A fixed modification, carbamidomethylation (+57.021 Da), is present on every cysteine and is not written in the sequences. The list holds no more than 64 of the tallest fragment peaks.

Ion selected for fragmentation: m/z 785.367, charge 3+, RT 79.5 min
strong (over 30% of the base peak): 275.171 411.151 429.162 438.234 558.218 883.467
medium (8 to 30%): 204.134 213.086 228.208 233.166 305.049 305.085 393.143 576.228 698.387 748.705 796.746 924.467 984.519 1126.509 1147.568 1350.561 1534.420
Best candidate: (-17.03)-QSETFIANEGM(+15.99)YTGQFIYAGK [probable, 90%]
PTMs: cyclisation to pyroglutamate on the N-terminus and oxidation on M11; Elemental formula: C106H152N24O35S; Monoisotopic mass: 2353.0573 Da; Explained intensity: 75%; Cleavages seen: 9 of 20; Residues whose order the peaks leave open: Q1-T4, I6-M11, G14-Q15, F16-I17, G20-K21
What each peak is: 411.15 = b4-H2O; 438.23 = y4; 558.22 = b5-H2O; 275.17 = y3; 429.16 = b4; 883.47 = y8; 984.52 = y9; 576.23 = b5; 1147.57 = y10; 698.39 = y6; 204.13 = y2

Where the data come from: Sample organism: Sordaria macrospora. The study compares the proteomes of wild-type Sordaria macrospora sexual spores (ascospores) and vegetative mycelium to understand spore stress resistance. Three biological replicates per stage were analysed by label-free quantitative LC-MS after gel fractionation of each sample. Proteins were cut into peptides with trypsin. The instrument in this experiment was Q Exactive HF; ions were fragmented by HCD.